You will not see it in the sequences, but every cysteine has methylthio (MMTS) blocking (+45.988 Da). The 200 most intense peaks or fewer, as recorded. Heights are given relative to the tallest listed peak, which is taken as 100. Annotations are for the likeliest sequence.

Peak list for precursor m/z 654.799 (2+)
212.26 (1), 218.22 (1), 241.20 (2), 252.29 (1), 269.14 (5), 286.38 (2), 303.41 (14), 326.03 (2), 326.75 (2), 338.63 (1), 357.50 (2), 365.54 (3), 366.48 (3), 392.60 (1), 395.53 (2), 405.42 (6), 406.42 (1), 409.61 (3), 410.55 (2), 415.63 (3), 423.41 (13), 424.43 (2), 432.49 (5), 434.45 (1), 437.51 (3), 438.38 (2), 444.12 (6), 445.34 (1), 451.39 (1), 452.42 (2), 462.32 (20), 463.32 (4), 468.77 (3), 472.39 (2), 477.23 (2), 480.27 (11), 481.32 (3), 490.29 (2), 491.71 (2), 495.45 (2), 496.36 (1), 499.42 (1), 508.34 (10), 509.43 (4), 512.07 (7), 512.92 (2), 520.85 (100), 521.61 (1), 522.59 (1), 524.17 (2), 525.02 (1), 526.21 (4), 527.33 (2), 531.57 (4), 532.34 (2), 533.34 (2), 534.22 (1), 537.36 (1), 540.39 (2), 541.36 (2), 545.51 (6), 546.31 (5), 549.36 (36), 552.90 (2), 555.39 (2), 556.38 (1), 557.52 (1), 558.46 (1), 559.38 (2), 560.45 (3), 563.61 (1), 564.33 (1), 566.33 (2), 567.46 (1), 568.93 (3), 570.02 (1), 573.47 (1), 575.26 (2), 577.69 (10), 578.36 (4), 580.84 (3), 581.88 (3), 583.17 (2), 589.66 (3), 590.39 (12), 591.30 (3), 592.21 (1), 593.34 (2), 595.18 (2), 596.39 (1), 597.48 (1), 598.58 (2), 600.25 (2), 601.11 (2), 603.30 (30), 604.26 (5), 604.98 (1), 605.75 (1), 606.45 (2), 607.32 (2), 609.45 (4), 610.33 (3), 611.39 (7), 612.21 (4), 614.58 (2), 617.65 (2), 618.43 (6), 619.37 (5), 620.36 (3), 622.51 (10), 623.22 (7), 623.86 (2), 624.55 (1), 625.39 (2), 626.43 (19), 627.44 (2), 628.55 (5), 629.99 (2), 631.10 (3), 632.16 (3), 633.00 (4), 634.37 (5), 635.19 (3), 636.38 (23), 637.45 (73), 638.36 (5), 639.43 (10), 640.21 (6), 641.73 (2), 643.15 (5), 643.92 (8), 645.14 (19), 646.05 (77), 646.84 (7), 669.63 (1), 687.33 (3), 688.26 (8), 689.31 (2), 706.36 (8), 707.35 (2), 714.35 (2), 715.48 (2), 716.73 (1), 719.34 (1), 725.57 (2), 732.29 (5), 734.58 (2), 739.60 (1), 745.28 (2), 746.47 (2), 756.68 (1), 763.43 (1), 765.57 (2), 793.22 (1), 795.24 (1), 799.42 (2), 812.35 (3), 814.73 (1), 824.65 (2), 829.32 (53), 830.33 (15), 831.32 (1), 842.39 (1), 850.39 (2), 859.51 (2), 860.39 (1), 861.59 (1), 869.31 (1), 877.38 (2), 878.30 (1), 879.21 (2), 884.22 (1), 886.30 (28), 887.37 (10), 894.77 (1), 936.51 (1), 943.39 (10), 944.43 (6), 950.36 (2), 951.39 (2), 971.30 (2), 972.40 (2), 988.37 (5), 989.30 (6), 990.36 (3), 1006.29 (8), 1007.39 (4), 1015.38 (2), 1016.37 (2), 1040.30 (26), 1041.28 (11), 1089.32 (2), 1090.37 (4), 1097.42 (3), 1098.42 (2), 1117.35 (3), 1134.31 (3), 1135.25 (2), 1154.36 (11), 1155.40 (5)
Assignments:
ion	m/z
y2	303.41
y5	603.30
y6	732.29
y7	829.32
y8	886.30
y9	943.39
y10	1040.30
y10^2	520.85
y11	1097.42
y11^2	549.36
y12	1154.36
y12^2	577.69
y13^2	626.43
b4	269.14
b6	423.41
b7	480.27
b9	706.36
b12	1006.29
y6-H2O	714.35
y7-NH3	812.35
b7-H2O	462.32
b9-H2O	688.26
b12-H2O	988.37
precursor-H2O^2	646.05
b6 13C	424.43
b7-H2O 13C	463.32
b7 13C	481.32
y5 13C	604.26
b9-H2O 13C	689.31
b9 13C	707.35
y7 13C	830.33
y8 13C	887.37
y9 13C	944.43
b12 13C	1007.39
y10 13C	1041.28
y11 13C	1098.42
y12 13C	1155.40
Assignment: GPGGPGGPEGNEQR 0.99
Formula: C52H81N19O21
Theoretical neutral mass: 1307.5854 Da
From protein: RRM domain-containing protein (BEMITA_LOCUS9693, A0A9P0AGH0)
Protein positions: 58-71
Taxon: Bemisia tabaci
Residues the ladder does not order: G10-E12, Q13-R14

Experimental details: Material from Bemisia tabaci was analysed. Sample conditions: material: whole adult insects; medium: cotton seedlings. The peptides result from digestion with trypsin. The instrument was LTQ Orbitrap Velos. The fragment scans are low resolution (about ±0.5 m/z).